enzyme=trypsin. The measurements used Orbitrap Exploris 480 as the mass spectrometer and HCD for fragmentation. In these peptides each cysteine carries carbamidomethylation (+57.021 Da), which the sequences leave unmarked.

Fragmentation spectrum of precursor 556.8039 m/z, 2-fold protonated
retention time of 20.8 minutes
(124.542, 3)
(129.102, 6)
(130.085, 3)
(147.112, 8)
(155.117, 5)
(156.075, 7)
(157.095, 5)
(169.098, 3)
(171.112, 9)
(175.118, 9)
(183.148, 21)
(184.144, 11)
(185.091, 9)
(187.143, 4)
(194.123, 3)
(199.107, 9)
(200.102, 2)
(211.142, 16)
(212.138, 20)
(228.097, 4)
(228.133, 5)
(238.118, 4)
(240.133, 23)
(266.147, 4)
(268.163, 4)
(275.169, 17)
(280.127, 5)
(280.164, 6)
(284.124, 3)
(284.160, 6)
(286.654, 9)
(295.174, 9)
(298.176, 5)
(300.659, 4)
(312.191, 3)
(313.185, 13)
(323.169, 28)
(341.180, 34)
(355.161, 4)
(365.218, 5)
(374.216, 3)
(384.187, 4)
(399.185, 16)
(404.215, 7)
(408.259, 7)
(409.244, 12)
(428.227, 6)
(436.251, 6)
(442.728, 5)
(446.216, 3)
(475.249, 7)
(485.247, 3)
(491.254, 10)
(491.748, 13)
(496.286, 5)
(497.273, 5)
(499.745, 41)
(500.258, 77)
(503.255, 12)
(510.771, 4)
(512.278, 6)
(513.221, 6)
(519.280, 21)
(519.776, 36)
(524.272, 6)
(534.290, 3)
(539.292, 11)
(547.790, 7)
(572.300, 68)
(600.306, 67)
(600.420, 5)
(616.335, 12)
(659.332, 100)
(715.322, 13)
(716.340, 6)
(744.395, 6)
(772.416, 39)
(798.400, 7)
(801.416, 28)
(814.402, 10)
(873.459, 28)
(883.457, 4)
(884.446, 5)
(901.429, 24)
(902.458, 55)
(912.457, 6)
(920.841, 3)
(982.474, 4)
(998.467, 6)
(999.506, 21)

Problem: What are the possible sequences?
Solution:
1. LPTGQLEQAR | very high

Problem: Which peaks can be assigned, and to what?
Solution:
mz,ion
175.118,y1
183.148,a2
211.142,b2
312.191,b3
374.216,y3
384.187,int. PTGQ
442.728,y8-H2O(2+)
485.247,y4-H2O
491.254,y9-H2O(2+)
491.748,y9-NH3(2+)
497.273,b5
500.258,y9(2+)
503.255,y4
547.790,parent-H2O(2+)
616.335,y5
744.395,y6
801.416,y7
884.446,y8-H2O
902.458,y8
982.474,y9-NH3
999.506,y9

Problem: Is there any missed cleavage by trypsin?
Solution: No site was missed.

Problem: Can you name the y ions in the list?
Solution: y1, y3, y4, y5, y6, y7, y8 and y9.

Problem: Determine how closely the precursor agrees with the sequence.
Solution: The deviation from the calculated m/z of 556.8066 is -4.8 ppm.

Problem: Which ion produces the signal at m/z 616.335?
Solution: m/z 616.335 is y5: the last 5 residues (LEQAR), charge 1+.